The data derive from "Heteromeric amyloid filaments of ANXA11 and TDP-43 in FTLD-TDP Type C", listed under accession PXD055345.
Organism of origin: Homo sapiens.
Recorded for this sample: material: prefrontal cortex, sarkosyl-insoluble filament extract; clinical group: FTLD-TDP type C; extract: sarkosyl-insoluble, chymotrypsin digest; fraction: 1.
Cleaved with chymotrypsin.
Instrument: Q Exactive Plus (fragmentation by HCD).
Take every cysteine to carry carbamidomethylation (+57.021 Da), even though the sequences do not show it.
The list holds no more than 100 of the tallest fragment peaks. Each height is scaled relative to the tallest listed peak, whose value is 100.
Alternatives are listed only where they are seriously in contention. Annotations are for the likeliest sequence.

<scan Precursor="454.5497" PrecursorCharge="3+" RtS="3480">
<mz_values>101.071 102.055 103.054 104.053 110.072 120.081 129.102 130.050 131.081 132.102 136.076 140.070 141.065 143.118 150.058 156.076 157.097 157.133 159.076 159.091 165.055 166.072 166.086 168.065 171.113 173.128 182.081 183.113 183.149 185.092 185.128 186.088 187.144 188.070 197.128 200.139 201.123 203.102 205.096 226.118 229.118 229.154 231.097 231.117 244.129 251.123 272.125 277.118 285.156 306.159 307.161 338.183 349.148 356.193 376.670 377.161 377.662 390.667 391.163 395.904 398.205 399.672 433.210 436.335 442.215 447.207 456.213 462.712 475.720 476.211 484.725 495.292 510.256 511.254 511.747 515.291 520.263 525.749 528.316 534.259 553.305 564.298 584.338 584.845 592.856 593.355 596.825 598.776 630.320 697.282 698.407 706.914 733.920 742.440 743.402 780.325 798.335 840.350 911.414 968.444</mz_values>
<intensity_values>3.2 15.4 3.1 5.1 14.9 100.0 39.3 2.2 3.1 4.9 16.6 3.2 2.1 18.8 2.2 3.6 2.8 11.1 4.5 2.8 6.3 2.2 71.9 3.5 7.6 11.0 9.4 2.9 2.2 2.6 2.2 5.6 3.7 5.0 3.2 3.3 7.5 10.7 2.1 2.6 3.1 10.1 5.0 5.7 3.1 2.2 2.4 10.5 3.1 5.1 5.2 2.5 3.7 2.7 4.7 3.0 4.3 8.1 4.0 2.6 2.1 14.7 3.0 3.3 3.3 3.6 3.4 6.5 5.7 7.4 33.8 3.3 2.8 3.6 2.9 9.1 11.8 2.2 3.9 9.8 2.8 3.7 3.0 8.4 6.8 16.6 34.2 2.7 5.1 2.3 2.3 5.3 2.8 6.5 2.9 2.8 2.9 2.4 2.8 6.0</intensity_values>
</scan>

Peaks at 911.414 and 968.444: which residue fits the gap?
Gap 57.030: glycine (G), residue mass 57.021.

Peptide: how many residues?
Residues: 12.

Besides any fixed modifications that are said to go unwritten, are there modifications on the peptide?
None to report.

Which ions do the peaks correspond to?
[(166.086, "y1 +F"), (564.298, "y5"), (244.129, "b2 +KD"), (697.282, "b6"), (349.148, "b6^2+"), (798.335, "b7 +T"), (399.672, "b7^2+"), (911.414, "b8 +I"), (456.213, "b8^2+"), (968.444, "b9 +G"), (484.725, "b9^2+"), (534.259, "b10^2+ +V"), (598.776, "b11^2+ +E"), (277.118, "y2-H2O"), (433.210, "y4-H2O"), (226.118, "b2-H2O"), (780.325, "b7-H2O"), (390.667, "b7-H2O^2+"), (391.163, "b7-NH3^2+"), (447.207, "b8-H2O^2+"), (475.720, "b9-H2O^2+"), (476.211, "b9-NH3^2+"), (525.749, "b10-NH3^2+"), (129.102, "internal GV-CO"), (143.118, "internal IG-CO"), (157.097, "internal GV"), (171.113, "internal IG"), (201.123, "internal VE-CO"), (229.118, "internal VE"), (102.055, "imm(E)"), (110.072, "imm(H)"), (120.081, "imm(F)")]

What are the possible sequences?
KDDSNHTIGVEF
Conf.: 99%

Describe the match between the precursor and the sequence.
The calculated value is m/z 454.5492, and the resulting error is +1.0 ppm.